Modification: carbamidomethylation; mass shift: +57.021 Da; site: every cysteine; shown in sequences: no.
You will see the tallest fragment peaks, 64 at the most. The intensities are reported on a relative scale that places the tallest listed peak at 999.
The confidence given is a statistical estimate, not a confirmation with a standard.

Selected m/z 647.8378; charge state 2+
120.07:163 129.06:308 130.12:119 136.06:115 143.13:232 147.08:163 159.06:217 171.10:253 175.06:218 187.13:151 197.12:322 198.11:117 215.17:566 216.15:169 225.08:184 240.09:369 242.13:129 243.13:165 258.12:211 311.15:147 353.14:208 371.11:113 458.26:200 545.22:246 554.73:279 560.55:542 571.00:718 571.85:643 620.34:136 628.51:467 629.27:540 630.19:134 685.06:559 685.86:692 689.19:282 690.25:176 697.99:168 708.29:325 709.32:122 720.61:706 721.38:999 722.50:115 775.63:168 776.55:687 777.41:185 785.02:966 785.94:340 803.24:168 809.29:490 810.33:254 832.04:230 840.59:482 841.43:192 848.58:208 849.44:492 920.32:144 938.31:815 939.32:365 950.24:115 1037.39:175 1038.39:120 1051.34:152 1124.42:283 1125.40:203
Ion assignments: 175.06 y_1 +R, 458.26 y_4 +PVS, 545.22 y_5 +S, 708.29 y_6 +Y, 809.29 y_7 +T, 938.31 y_8 +E, 1037.39 y_9 +V, 1124.42 y_10 +S, 171.10 b_2 +VA, 258.12 b_3 +S, 920.32 y_8-18, 240.09 b_3-18, 143.13 a_2, 136.06 imm(Y), 709.32 y_6 iso1, 810.33 y_7 iso1, 939.32 y_8 iso1, 1038.39 y_9 iso1, 1125.40 y_10 iso1
Call: VASVETYSPVSR (99%)
Elemental formula: C56H91N15O20 | Error: +3.5 ppm | Intensity explained: 26% | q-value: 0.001 | From protein: Uncharacterized protein (A0A913YMC4) | Taxon: Exaiptasia diaphana | Neutral mass: 1293.661 Da | Order taken from the database: V1-A2, P9-S11

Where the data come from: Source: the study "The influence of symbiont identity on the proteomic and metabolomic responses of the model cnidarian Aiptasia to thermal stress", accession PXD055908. Organism: Exaiptasia diaphana. Conditions of this sample: material: host tissue fraction (symbionts removed). Protein digestion was performed with trypsin. Spectra were recorded on Orbitrap Fusion Lumos using HCD fragmentation. Fragment m/z values are accurate only to about 0.5.